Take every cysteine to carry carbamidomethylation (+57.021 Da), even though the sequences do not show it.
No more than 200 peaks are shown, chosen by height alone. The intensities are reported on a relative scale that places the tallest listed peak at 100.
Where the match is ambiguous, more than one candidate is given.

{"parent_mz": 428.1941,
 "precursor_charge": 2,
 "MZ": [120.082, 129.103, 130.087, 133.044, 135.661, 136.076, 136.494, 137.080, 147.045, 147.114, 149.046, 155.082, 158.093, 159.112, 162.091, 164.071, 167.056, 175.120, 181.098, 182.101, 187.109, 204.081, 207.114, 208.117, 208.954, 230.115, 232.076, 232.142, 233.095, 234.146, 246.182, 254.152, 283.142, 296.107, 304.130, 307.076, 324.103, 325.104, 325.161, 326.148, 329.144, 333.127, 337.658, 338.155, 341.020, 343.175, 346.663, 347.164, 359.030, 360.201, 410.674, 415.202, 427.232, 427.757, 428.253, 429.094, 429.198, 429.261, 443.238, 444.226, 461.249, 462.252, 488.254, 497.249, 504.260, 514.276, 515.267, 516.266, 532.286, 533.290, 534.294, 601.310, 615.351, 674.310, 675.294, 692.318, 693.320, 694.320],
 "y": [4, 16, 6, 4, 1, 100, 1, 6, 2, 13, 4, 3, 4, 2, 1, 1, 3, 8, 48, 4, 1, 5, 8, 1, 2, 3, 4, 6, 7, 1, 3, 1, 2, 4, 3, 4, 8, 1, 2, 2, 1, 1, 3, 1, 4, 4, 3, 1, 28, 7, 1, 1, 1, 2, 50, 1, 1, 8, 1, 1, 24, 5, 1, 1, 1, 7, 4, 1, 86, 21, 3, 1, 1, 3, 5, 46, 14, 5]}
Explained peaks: 175.120: y1+ +R | 232.142: y2+ +G | 360.201: y3+ +Q | 461.249: y4+ +T | 532.286: y5+ +A | 692.318: y6+ +C | 346.663: y6++ | 324.103: b2+ +YC | 158.093: y1-NH3+ | 343.175: y3-NH3+ | 443.238: y4-H2O+ | 444.226: y4-NH3+ | 514.276: y5-H2O+ | 674.310: y6-H2O+ | 675.294: y6-NH3+ | 337.658: y6-H2O++ | 296.107: a2+ | 204.081: int. CA-CO | 230.115: int. TQ | 232.076: int. CA | 333.127: int. CAT | 133.044: Imm-C(cam) | 136.076: Imm-Y | 137.080: Imm-Y 13C | 325.104: b2+ 13C | 347.164: y6++ 13C | 462.252: y4+ 13C | 533.290: y5+ 13C | 534.294: y5+ 13C2 | 693.320: y6+ 13C | 694.320: y6+ 13C2
Sequence: YCATQGR [0.99]
PTMs: only the fixed ones
Precursor mass error: +3.7 ppm
Intensity explained: 60%
Cleavages seen: 6 of 6
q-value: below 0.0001
Order not shown by the fragments: none

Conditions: Sample source (organism): Arabidopsis thaliana. Sample conditions: strain: Col-0; genotype: wild type; material: seedlings (cotyledons); treatment: lincomycin; time: 6 days after sowing; extract: soluble protein fraction. The peptides result from digestion with trypsin. MS instrument: Q Exactive.